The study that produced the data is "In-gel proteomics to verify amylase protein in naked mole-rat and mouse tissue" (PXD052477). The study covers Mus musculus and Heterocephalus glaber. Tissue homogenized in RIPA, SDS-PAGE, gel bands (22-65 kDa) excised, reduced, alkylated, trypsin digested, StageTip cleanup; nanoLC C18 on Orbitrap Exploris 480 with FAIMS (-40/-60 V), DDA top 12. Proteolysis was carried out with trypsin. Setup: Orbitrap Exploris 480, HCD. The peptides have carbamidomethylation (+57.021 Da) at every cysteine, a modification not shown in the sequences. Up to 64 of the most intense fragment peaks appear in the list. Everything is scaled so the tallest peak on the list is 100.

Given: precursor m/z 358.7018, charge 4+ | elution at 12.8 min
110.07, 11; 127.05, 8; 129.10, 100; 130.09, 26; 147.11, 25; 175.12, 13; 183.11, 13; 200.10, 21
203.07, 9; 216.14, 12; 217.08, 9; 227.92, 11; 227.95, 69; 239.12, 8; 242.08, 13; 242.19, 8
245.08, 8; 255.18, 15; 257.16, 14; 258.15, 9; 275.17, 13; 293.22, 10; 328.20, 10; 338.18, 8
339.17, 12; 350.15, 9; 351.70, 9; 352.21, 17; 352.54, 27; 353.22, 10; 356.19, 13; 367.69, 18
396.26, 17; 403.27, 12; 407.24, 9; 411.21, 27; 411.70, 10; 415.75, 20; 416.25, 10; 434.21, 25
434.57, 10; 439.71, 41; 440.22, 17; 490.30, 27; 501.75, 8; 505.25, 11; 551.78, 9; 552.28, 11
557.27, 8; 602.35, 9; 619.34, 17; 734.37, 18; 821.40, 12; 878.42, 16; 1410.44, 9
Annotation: 147.11 [y1], 275.17 [y2], 403.27 [y3], 490.30 [y4], 619.34 [y5], 734.37 [y6], 367.69 [y6++], 821.40 [y7], 411.21 [y7++], 878.42 [y8], 439.71 [y8++], 242.19 [b2], 129.10 [y1-H2O], 130.09 [y1-NH3], 257.16 [y2-H2O], 258.15 [y2-NH3], 551.78 [y10-NH3++], 328.20 [int. KAQ], 552.28 [y10-NH3++ isotope]
Proposed sequence: LKAQLGSDESKQK, 99%
PTMs: none | Elemental formula: C60H106N18O22 | Calculated mass: 1430.7729 Da | Share of listed intensity explained: 45% | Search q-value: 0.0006 | Neutral mass: 1430.778 Da | Order not shown by the fragments: L1-K2, A3-L5